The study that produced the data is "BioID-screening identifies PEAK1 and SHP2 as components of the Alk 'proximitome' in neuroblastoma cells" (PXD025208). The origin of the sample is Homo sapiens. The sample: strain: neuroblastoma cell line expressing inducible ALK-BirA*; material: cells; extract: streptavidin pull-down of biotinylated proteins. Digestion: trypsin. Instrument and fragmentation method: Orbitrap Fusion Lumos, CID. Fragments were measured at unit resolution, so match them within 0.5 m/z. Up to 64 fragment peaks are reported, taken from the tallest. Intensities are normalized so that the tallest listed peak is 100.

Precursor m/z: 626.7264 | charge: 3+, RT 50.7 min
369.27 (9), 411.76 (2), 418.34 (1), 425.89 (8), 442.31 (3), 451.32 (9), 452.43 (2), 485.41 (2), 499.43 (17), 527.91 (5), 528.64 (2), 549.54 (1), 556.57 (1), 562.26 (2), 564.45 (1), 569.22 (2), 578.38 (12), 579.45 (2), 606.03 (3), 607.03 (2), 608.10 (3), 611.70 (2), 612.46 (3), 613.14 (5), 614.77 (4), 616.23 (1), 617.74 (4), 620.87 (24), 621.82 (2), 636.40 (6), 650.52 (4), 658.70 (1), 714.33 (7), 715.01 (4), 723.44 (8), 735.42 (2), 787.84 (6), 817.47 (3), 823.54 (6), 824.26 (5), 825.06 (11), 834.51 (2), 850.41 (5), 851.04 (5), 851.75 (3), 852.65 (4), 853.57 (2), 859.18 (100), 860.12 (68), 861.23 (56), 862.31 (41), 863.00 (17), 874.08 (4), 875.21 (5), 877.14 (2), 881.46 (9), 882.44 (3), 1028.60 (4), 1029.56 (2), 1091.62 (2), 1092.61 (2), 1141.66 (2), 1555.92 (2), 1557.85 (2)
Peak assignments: [(451.32, "y1 +K(tmtpro)"), (636.40, "y3 +GQ"), (723.44, "y4 +S"), (881.46, "y6 +GT"), (1028.60, "y7 +F"), (1141.66, "y8 +L"), (369.27, "b1^2 +(tmtpro)-K(tmtpro)"), (425.89, "b2^2 +L"), (499.43, "b3^2 +F"), (527.91, "b4^2 +G"), (578.38, "b5^2 +T"), (650.52, "b7^2 +SG"), (714.33, "b8^2 +Q"), (620.87, "p-H2O^3"), (452.43, "y1 M+1"), (882.44, "y6 M+1"), (1029.56, "y7 M+1")]
Proposed sequence: (tmtpro)-K(tmtpro)LFGTSGQK(tmtpro)
P(correct): 99%
PTMs: a TMTpro tag on the N-terminus, a TMTpro tag on K1 and a TMTpro tag on K9
Error: +0.9 ppm
Intensity explained: 24%
Backbone bonds with an ion: 8 of 8
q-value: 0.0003
Protein match: Epidermal growth factor receptor (EGFR, P00533)
Location: 479-487
Species: Homo sapiens
Neutral mass: 1877.157 Da
Order not shown by the fragments: none